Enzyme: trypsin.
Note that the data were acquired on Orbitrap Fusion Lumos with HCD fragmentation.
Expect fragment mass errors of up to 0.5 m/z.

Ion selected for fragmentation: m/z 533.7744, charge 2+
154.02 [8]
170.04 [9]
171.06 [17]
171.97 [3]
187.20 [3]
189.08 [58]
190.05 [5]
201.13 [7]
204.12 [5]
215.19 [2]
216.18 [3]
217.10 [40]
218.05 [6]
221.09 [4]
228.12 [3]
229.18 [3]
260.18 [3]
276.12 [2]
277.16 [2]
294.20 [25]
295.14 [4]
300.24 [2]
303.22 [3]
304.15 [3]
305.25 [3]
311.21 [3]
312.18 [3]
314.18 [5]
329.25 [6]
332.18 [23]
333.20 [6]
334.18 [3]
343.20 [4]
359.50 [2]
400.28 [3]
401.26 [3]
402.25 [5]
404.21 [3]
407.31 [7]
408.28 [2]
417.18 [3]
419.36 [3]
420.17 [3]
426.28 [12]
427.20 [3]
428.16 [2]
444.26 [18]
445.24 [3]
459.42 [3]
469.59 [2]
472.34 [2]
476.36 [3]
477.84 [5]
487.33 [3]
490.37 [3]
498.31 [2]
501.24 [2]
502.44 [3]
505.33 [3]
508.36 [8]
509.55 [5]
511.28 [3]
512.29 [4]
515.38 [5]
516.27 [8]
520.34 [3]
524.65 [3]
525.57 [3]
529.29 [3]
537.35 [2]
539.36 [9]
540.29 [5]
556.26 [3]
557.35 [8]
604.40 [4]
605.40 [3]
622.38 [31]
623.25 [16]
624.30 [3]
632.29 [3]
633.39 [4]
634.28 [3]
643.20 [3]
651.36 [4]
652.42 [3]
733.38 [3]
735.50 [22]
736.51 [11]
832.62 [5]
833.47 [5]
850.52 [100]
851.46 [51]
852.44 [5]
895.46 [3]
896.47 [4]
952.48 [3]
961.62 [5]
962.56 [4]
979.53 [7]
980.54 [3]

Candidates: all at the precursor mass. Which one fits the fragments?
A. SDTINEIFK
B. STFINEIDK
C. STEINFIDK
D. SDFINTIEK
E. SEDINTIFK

Candidate E. A count of matched b and y ions gives 6 for A, 3 for B, 3 for C, 5 for D and 12 for E.

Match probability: 0.99
Fragment annotation:
189.08: a2
217.10: b2
277.16: y2-17
294.20: y2
304.15: a3
314.18: b3-18
332.18: b3
407.31: y3
408.28: y3 13C
508.36: y4
604.40: y5-18
622.38: y5
623.25: y5 13C
735.50: y6
736.51: y6 13C
833.47: y7-17
850.52: y7
851.46: y7 13C
979.53: y8
980.54: y8 13C